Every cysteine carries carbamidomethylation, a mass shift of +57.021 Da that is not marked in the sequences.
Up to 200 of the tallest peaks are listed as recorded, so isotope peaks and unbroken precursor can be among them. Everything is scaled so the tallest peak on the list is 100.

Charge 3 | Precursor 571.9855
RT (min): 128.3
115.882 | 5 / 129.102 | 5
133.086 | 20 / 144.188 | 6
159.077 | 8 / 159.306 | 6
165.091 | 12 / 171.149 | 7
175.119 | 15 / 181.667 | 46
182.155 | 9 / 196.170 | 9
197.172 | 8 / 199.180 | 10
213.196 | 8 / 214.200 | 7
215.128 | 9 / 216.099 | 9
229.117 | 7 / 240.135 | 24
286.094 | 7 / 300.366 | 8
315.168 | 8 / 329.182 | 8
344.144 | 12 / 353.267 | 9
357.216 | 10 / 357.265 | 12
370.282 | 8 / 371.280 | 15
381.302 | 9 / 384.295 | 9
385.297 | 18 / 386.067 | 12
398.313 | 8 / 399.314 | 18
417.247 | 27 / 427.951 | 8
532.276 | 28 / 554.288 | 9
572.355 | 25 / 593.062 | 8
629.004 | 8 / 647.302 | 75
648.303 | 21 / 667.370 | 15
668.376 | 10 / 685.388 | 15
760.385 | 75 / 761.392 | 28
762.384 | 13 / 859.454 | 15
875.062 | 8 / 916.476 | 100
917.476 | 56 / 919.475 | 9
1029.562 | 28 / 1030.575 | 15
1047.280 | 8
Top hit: ASVVSQLLGVLDDLER, probability 0.99
Error: +2.2 ppm; Backbone bonds with an ion: 10 of 15; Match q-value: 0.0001; Stretches of unproven order: A1-S2, S5-L7, L14-E15
Peak identities:
m/z 159.08: b2
m/z 175.12: y1
m/z 216.10: SQ internal
m/z 229.12: LD internal
m/z 240.14: b3-H2O
m/z 315.17: VSQ internal
m/z 329.18: SQL internal
m/z 344.14: LDD internal
m/z 357.22: b4
m/z 417.25: y3
m/z 532.28: y4
m/z 647.30: y5
m/z 648.30: y5 iso1
m/z 685.39: b7
m/z 760.39: y6
m/z 761.39: y6 iso1
m/z 859.45: y7
m/z 916.48: y8
m/z 917.48: y8 iso1
m/z 1029.56: y9

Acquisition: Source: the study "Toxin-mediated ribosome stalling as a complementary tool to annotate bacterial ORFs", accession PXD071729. Species of origin: Mycobacterium tuberculosis H37Rv. Protease for the digest: trypsin. Source instrument: Orbitrap Eclipse.